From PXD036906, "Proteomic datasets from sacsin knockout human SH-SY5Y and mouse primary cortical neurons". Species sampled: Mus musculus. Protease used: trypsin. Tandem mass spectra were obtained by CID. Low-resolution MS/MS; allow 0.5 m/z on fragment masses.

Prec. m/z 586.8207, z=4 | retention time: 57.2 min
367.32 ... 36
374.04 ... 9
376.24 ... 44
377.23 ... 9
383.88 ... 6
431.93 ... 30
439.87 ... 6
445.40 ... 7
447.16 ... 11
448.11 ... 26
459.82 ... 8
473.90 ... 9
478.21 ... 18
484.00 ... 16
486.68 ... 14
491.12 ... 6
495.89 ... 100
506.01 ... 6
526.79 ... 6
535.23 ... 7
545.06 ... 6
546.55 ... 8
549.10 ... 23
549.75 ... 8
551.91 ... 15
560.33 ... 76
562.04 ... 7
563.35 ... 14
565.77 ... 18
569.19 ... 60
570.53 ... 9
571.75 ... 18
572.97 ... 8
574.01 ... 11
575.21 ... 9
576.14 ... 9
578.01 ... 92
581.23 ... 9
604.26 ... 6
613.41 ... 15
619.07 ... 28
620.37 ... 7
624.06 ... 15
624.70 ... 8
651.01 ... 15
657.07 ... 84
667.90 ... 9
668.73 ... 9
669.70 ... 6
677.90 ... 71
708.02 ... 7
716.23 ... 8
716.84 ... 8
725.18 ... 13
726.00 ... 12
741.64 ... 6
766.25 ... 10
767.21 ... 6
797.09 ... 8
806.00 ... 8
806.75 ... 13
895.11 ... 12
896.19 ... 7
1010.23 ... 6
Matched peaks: 376.24 (y1), 367.32 (y2++), 431.93 (y3++), 495.89 (y4++), 560.33 (y5++), 624.06 (y6++), 667.90 (y7++), 725.18 (y8++), 484.00 (y8+++), 619.07 (b3), 766.25 (b4), 895.11 (b5), 1010.23 (b6), 549.10 (b7++), 677.90 (b9++), 741.64 (b10++), 604.26 (b8-H2O++), 668.73 (b9-H2O++), 716.23 (y2-NH3 or y8-H2O++), 377.23 (y1 isotope), 767.21 (b4 isotope), 896.19 (b5 isotope)
Proposed peptide: [TMT6plex]-FIEFEDSQEQEK[TMT6plex]K[TMT6plex]
Reliability: very high
Runners-up: n/a
Modified residues: a TMT 6/10/11-plex tag on the N-terminus, a TMT 6/10/11-plex tag on K12 and a TMT 6/10/11-plex tag on K13
Intensity explained: 46%
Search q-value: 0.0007
From protein: C-Jun-amino-terminal kinase-interacting protein 4 (Spag9, Q58A65)
Protein positions: 103-115
Neutral mass: 2343.254 Da
Residues the ladder does not order: F1-E3